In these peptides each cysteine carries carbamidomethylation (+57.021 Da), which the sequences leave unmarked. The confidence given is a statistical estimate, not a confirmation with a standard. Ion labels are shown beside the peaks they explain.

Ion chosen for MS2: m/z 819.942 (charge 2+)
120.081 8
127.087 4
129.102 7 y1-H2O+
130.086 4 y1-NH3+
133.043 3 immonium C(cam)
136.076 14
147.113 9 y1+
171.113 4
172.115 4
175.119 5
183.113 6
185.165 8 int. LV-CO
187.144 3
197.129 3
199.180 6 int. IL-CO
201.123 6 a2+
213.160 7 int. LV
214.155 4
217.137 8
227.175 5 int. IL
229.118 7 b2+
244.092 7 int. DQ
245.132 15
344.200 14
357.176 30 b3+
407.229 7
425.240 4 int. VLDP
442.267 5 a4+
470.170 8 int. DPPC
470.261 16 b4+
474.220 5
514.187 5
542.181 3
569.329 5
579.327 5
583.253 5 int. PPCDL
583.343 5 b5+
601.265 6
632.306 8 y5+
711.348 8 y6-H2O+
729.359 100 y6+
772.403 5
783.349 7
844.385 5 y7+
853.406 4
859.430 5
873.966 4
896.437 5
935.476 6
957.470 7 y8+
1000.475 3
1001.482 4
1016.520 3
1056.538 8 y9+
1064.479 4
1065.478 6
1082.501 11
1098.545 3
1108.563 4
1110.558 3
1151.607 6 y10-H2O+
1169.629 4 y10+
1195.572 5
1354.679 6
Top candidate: LDQILVLDPPCDLK (0.99)
Modified residues: only the fixed ones
Elemental formula: C73H123N17O23S
Explained intensity: 57%
Cleavages seen: 9 of 13
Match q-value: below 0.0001
Protein: Vesicle-associated membrane protein-associated protein A (VAPA, A0A8P4G5P0)
Species: Dicentrarchus labrax
Residues whose order the peaks leave open: L1-D2, P10-L13

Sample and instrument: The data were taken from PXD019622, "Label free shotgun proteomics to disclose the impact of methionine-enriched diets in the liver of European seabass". Organism of origin: Dicentrarchus labrax. Cleaved with trypsin. The instrument used was Q Exactive.